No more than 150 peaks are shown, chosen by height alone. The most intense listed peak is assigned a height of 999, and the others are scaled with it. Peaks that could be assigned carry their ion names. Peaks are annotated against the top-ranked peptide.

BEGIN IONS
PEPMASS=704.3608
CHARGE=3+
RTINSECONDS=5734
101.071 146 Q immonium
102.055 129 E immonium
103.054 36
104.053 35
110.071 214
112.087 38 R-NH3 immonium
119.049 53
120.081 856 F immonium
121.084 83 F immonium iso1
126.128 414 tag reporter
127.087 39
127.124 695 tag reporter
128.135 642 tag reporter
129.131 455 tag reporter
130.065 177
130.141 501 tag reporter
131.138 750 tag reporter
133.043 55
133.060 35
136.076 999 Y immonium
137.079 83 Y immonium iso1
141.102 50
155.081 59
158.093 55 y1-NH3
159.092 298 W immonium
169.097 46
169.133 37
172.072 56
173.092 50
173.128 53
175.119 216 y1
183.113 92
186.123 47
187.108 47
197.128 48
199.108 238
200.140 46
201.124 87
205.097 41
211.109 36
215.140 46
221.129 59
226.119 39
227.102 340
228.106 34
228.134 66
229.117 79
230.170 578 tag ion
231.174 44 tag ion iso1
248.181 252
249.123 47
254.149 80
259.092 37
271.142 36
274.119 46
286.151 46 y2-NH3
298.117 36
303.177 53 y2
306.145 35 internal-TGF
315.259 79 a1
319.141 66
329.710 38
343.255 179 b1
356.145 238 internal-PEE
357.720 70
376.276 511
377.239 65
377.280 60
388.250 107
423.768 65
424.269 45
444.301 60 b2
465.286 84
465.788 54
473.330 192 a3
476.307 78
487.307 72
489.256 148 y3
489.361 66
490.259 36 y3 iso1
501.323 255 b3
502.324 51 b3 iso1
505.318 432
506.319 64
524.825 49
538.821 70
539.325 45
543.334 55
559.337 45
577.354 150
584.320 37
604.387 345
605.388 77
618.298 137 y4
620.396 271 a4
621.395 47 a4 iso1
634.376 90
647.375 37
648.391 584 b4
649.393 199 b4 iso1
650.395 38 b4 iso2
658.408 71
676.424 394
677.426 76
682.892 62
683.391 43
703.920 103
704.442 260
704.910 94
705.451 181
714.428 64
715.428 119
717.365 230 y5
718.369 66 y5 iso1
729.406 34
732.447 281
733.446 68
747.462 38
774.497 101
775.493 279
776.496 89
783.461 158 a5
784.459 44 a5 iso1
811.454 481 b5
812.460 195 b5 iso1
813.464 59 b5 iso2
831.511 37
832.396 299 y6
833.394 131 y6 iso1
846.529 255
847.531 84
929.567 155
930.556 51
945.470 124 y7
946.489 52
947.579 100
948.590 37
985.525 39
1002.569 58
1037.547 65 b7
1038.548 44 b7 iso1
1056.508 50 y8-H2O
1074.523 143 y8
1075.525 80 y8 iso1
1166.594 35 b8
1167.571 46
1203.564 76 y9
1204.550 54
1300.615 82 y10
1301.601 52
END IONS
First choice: (+229.16)-ITGFYPEEIDVEWQR - 0.99
PTMs: a TMT 6/10/11-plex tag on the N-terminus | Formula: C95[13C]4H144N21[15N]O29 | Calculated mass: 2110.0574 Da | Intensity explained: 57% | Residues the ladder does not order: none

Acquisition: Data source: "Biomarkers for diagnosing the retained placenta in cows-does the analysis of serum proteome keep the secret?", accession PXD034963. Organism of origin: Bos taurus. The sample: material: serum; time: 12-24 h after calving; mixed groups: retained placenta and physiologic puerperium samples plus pooled internal standard. Enzyme used for proteolysis: trypsin. The peptides were measured on Q Exactive.